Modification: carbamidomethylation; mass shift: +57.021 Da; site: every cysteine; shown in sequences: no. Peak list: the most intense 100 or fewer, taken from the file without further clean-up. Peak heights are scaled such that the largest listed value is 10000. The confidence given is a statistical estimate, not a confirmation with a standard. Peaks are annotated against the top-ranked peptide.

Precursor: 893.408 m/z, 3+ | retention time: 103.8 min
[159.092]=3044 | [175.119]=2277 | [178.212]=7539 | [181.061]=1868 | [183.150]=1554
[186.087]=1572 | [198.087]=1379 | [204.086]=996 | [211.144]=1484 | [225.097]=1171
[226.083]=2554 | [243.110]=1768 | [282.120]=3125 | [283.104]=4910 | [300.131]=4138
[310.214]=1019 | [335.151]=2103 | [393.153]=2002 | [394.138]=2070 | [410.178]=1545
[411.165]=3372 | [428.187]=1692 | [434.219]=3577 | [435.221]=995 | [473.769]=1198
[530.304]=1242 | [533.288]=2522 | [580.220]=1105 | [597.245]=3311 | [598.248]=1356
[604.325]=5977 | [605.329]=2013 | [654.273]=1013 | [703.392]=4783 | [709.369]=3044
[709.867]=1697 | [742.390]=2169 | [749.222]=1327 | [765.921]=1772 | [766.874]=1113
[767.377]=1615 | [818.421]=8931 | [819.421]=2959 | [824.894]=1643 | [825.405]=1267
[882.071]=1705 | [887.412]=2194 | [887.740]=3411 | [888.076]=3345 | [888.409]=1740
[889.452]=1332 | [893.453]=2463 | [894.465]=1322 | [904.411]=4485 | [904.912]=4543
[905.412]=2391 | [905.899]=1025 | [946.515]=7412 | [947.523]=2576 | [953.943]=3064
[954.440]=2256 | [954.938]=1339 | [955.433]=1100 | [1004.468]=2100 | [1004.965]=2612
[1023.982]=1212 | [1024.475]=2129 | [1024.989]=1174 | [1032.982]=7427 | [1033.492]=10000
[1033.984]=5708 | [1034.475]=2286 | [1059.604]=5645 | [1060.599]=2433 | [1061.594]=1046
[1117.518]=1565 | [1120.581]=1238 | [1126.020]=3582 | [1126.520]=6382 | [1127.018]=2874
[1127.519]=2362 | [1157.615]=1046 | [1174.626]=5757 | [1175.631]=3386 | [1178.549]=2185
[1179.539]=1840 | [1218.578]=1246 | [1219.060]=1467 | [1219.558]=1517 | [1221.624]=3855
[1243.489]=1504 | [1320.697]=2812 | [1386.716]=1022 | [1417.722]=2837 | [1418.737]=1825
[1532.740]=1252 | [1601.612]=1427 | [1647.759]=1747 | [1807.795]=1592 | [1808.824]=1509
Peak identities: y1 +R 175.119, y2 +C 335.151, y3 +V 434.219, y4 +V 533.288, y5 +A 604.325, y6 +V 703.392, y7 +D 818.421, y8 +K 946.515, y9 +I 1059.604, y9++ 530.304, y10 +D 1174.626, y12 +GW 1417.722, y12++ 709.369, y13++ +D 766.874, y15++ +CD 904.411, y16++ +V 953.943, y17++ +T 1004.468, y18++ +G 1032.982, y19++ +W 1126.020, b2 +QN 243.110, b3 +G 300.131, b4 +Q 428.187, y18-H2O++ 1023.982, y18-NH3++ 1024.475, b2-H2O 225.097, b2-NH3 226.083, b3-H2O 282.120, b3-NH3 283.104, b4-H2O 410.178, b4-NH3 411.165, b5-NH3 597.245, b11-H2O 1243.489, b14-H2O 1601.612, parent-H2O+++ 887.412, int. GQ 186.087, immonium W 159.092, y3 13C 435.221, b5-NH3 13C 598.248, y5 13C 605.329, y12++ 13C 709.867, y13++ 13C 767.377, y7 13C 819.421, parent-H2O+++ 13C 887.740, parent-H2O+++ 13C2 888.076, parent-H2O+++ 13C3 888.409, y15++ 13C 904.912, y15++ 13C2 905.412, y8 13C 947.523, y16++ 13C 954.440, y16++ 13C2 954.938, y16++ 13C3 955.433, y17++ 13C 1004.965, y18++ 13C 1033.492, y9 13C 1060.599, y9 13C2 1061.594, y19++ 13C 1126.520, y19++ 13C2 1127.018, y19++ 13C3 1127.519, y10 13C 1175.631, y12 13C 1418.737
Top hit: QNGQWGTVCDDGWDIKDVAVVCR (99%)
PTMs: only the fixed ones
Chemical formula: C113H172N34O38S2
Calculated monoisotopic mass: 2677.2013 Da
Share of listed intensity explained: 71%
Neutral mass: 2677.202 Da

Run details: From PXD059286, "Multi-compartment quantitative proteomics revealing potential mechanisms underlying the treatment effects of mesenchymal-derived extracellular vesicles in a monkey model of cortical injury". This one is from Macaca mulatta. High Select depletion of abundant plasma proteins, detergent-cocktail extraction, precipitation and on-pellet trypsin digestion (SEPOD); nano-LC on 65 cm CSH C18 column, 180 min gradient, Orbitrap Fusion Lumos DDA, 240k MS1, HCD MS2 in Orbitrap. Peptides were produced with trypsin as the protease. Mass spectrometer Orbitrap Fusion Lumos, fragmentation HCD.